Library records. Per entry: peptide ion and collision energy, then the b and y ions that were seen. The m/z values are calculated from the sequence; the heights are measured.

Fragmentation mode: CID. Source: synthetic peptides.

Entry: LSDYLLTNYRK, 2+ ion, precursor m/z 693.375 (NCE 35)
201.1234 1 "b2"
303.2139 5 "y2"
316.1503 11 "b3"
341.1876 1 "y5^2"
397.7296 2 "y6^2"
454.2716 3 "y7^2"
466.2773 12 "y3"
479.2137 22 "b4"
535.8033 54 "y8^2"
580.3202 28 "y4"
592.2977 31 "b5"
593.3168 42 "y9^2"
620.3220 4 "b10^2"
636.8328 33 "y10^2"
681.3679 88 "y5"
705.3818 4 "b6"
794.4519 100 "y6"
806.4294 3 "b7"
907.5359 44 "y7"
920.4724 2 "b8"
1070.5994 9 "y8"
1083.5356 2 "b9"
1185.6262 7 "y9"
1239.6368 9 "b10"
1272.6583 1 "y10"

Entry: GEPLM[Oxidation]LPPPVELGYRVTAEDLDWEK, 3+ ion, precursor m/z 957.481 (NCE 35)
276.1554 1 "y2"
284.1241 1 "b3"
397.2082 5 "b4"
403.1900 2 "y6^2"
462.2347 8 "y3"
503.2298 1 "y8^2"
544.2436 17 "b5"
577.2617 2 "y4"
603.2878 1 "y10^2"
657.3276 100 "b6"
681.3384 3 "y11^2"
690.3457 10 "y5"
754.3804 8 "b7"
762.8701 2 "y12^2"
791.3808 5 "y13^2"
805.3727 3 "y6"
833.4371 8 "b15^2"
847.9229 9 "y14^2"
851.4332 9 "b8"
912.4442 16 "y15^2"
933.4951 14 "b17^2"
934.4153 12 "y7"
948.4859 28 "b9"
969.0137 1 "b18^2"
1005.4524 4 "y8"
1010.5048 6 "y17^2"
1033.5350 1 "b19^2"
1047.5543 4 "b10"
1059.0311 16 "y18^2"
1091.0485 7 "b20^2"
1147.5905 3 "b21^2"
1176.5969 4 "b11"
1205.1040 3 "b22^2"
1205.5685 6 "y10"
1289.6810 3 "b12"
1294.1593 11 "y22^2"
1342.6857 7 "y23^2"
1346.7024 1 "b13"
1509.7657 1 "b14"
1524.7329 4 "y12"
1581.7544 1 "y13"
1665.8669 1 "b15"
1694.8384 1 "y14"
1865.9830 1 "b17"

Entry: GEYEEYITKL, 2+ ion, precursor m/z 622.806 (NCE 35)
187.0713 2 "b2"
260.1969 15 "y2"
319.1996 1 "y5^2"
350.1347 7 "b3"
361.2445 17 "y3"
383.7209 1 "y6^2"
448.2422 1 "y7^2"
474.3286 10 "y4"
479.1772 19 "b4"
529.7739 29 "y8^2"
557.2586 100 "b9^2"
594.2952 3 "y9^2"
608.2198 37 "b5"
637.3920 8 "y5"
766.4345 12 "y6"
771.2832 62 "b6"
884.3672 66 "b7"
895.4771 10 "y7"
985.4149 59 "b8"
1058.5404 15 "y8"
1113.5099 46 "b9"

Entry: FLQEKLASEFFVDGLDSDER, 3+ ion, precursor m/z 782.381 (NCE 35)
261.1598 2 "b2"
304.1616 16 "y2"
311.1274 1 "y5^2"
380.2236 1 "b6^2"
389.2183 5 "b3"
419.1885 14 "y3"
453.6936 2 "y8^2"
459.2582 2 "b8^2"
503.2278 8 "y9^2"
506.2205 34 "y4"
518.2609 6 "b4"
523.7795 4 "b9^2"
576.7620 12 "y10^2"
597.3137 17 "b10^2"
621.2474 100 "y5"
646.3559 16 "b5"
650.2962 12 "y11^2"
670.8479 67 "b11^2"
714.8175 2 "y12^2"
720.3821 94 "b12^2"
734.3315 25 "y6"
758.3336 16 "y13^2"
759.4399 12 "b6"
791.3530 53 "y7"
806.4063 32 "b14^2"
830.4771 31 "b7"
850.3941 7 "y15^2"
862.9484 68 "b15^2"
906.3799 92 "y8"
914.4416 4 "y16^2"
917.5091 8 "b8"
920.4618 78 "b16^2"
963.9778 21 "b17^2"
978.9629 6 "y17^2"
1005.4484 37 "y9"
1042.9922 5 "y18^2"
1046.5516 21 "b9"
1086.0126 13 "b19^2"
1152.5167 9 "y10"
1193.6201 16 "b10"
1299.5852 2 "y11"
1340.6885 9 "b11"
1428.6278 1 "y12"
1439.7570 3 "b12"
1554.7838 1 "b13"
1724.8894 1 "b15"

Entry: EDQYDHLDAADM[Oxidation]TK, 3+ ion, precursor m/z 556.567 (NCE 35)
198.1016 1 "y3^2"
245.0768 2 "b2"
248.1605 1 "y2"
255.6151 1 "y4^2"
291.1336 7 "y5^2"
326.6522 17 "y6^2"
373.1354 1 "b3"
384.1656 4 "y7^2"
394.6459 1 "b6^2"
395.1959 4 "y3"
440.7077 2 "y8^2"
451.1880 1 "b7^2"
508.7014 2 "b8^2"
509.2371 15 "y9^2"
510.2228 48 "y4"
536.1987 2 "b4"
566.7506 52 "y10^2"
579.7385 1 "b10^2"
581.2599 31 "y5"
637.2520 1 "b11^2"
648.2823 100 "y11^2"
651.2256 2 "b5"
652.2971 24 "y6"
710.7697 1 "b12^2"
712.3115 11 "y12^2"
767.3240 10 "y7"
769.8250 3 "y13^2"
788.2845 1 "b6"
880.4081 3 "y8"
901.3687 1 "b7"
1016.3956 1 "b8"
1017.4670 1 "y9"
1087.4327 1 "b9"
1132.4939 1 "y10"

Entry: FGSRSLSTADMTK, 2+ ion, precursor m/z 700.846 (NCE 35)
205.0972 1 "b2"
248.1605 9 "y2"
292.1292 2 "b3"
324.6768 1 "b6^2"
333.6600 1 "y6^2"
368.1928 1 "b7^2"
377.1760 1 "y7^2"
379.2010 36 "y3"
448.2303 5 "b4"
454.2352 2 "b9^2"
477.2340 3 "y9^2"
494.2279 11 "y4"
511.7487 15 "b10^2"
535.2623 6 "b5"
555.2846 8 "y10^2"
565.2650 9 "y5"
577.2690 5 "b11^2"
598.8006 6 "y11^2"
627.3113 4 "y12^2"
627.7928 14 "b12^2"
648.3464 16 "b6"
666.3127 10 "y6"
735.3784 9 "b7"
753.3447 9 "y7"
836.4261 9 "b8"
866.4288 5 "y8"
907.4632 17 "b9"
953.4608 10 "y9"
1022.4902 100 "b10"
1109.5619 1 "y10"
1153.5306 40 "b11"
1196.5940 1 "y11"
1253.6155 3 "y12"
1254.5784 31 "b12"

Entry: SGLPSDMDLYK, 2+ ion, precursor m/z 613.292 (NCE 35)
258.1448 8 "b3"
310.1761 1 "y2"
335.1674 1 "y5^2"
355.1976 1 "b4"
392.6809 1 "y6^2"
423.2602 1 "y3"
436.1969 1 "y7^2"
442.2296 1 "b5"
484.7233 100 "y8^2"
538.2871 1 "y4"
541.2653 9 "y9^2"
557.2566 1 "b6"
569.7761 1 "y10^2"
669.3276 1 "y5"
688.2971 1 "b7"
784.3546 1 "y6"
803.3240 1 "b8"
871.3866 3 "y7"
916.4081 1 "b9"
968.4393 51 "y8"
1079.4714 2 "b10"
1081.5234 1 "y9"
1138.5449 1 "y10"

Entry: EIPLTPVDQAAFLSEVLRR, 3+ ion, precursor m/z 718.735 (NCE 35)
222.6557 1 "y3^2"
243.1339 5 "b2"
272.1899 1 "y4^2"
340.1867 1 "b3"
380.2272 1 "y6^2"
444.3041 1 "y3"
453.2708 1 "b4"
510.3035 1 "y8^2"
543.3726 1 "y4"
545.8220 1 "y9^2"
554.3184 4 "b5"
645.3699 3 "y11^2"
651.3712 1 "b6"
672.4152 1 "y5"
750.4396 1 "b7"
759.4471 1 "y6"
800.9439 100 "y14^2"
851.4678 25 "y15^2"
872.5312 1 "y7"
908.0098 5 "y16^2"
956.5362 79 "y17^2"
990.5436 2 "b18^2"
993.5251 4 "b9"
1013.0782 1 "y18^2"
1019.5997 1 "y8"
1064.5623 1 "b10"
1090.6367 1 "y9"
1135.5994 1 "b11"
1161.6738 1 "y10"
1282.6677 1 "b12"

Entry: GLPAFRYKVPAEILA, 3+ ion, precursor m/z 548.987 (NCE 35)
171.1128 1 "b2"
203.1390 3 "y2"
268.1656 1 "b3"
316.2231 1 "y3"
321.6897 1 "b6^2"
339.2027 1 "b4"
403.2214 1 "b7^2"
445.2657 1 "y4"
467.2689 1 "b8^2"
486.2711 3 "b5"
502.2948 1 "y9^2"
516.3028 1 "y5"
516.8031 1 "b9^2"
565.3295 1 "b10^2"
580.3453 1 "y10^2"
600.8480 1 "b11^2"
613.3555 1 "y6"
642.3722 1 "b6"
653.8795 1 "y11^2"
665.3693 11 "b12^2"
689.3981 1 "y12^2"
712.4240 1 "y7"
721.9114 100 "b13^2"
737.9245 13 "y13^2"
778.4534 18 "b14^2"
794.4665 1 "y14^2"
805.4355 1 "b7"
933.5305 1 "b8"
1003.5823 1 "y9"
1032.5989 1 "b9"
1159.6833 1 "y10"
1329.7313 1 "b12"

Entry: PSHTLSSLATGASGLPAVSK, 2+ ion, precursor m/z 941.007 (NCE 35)
322.1510 1 "b3"
333.2133 6 "y3"
404.2504 3 "y4"
423.1987 4 "b4"
494.2771 1 "y11^2"
498.2614 1 "b10^2"
501.3031 75 "y5"
536.2827 11 "b5"
562.2908 1 "b12^2"
586.3377 1 "y13^2"
614.3872 6 "y6"
623.3148 9 "b6"
634.3175 1 "b14^2"
671.4086 21 "y7"
673.3698 2 "y15^2"
690.8595 2 "b15^2"
710.3468 11 "b7"
729.9117 1 "y16^2"
739.3859 2 "b16^2"
758.4407 35 "y8"
774.9045 3 "b17^2"
780.4356 1 "y17^2"
823.4308 36 "b8"
824.4387 30 "b18^2"
829.4778 17 "y9"
848.9650 40 "y18^2"
886.4993 57 "y10"
892.4811 4 "y19^2"
894.4680 47 "b9"
987.5469 60 "y11"
995.5156 39 "b10"
1052.5371 13 "b11"
1058.5841 72 "y12"
1123.5742 31 "b12"
1171.6681 20 "y13"
1210.6062 18 "b13"
1258.7002 26 "y14"
1267.6277 7 "b14"
1345.7322 49 "y15"
1380.7118 100 "b15"
1458.8163 14 "y16"
1477.7645 2 "b16"
1548.8016 7 "b17"
1559.8639 12 "y17"
1647.8701 13 "b18"
1696.9229 1 "y18"
1734.9021 1 "b19"
1783.9548 1 "y19"